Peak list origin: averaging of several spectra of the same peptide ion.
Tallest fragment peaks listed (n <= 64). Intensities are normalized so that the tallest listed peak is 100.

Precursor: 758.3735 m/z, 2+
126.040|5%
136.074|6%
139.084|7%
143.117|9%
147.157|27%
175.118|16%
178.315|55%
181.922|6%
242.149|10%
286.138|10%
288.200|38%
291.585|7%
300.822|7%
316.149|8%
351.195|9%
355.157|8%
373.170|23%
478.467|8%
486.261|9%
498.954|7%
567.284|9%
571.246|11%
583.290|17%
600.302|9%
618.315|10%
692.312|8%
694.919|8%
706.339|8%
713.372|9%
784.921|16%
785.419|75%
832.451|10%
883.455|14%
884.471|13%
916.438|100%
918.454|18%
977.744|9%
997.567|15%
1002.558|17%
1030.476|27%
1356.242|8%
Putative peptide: SDLGLNPNSAGSDIR [confident, 99%]
Chemical formula: C61H102N20O25 | Monoisotopic mass: 1514.7325 Da | Matched intensity: 41% | Bond coverage: 7 of 14 | Protein match: Ribosome-recycling factor (frr, P0A805) | Protein positions: 85-99 | Species: Escherichia coli
Ion assignments: 175.118 -> y1, 286.138 -> internal-DLG, 288.200 -> y2, 316.149 -> b3, 355.157 -> b4-H2O, 373.170 -> b4, 486.261 -> b5, 583.290 -> b6-NH3, 600.302 -> b6, 618.315 -> y6, 706.339 -> y14-NH3^2, 916.438 -> y9, 1030.476 -> y10

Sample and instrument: organism=Escherichia coli. Fragmentation method: HCD.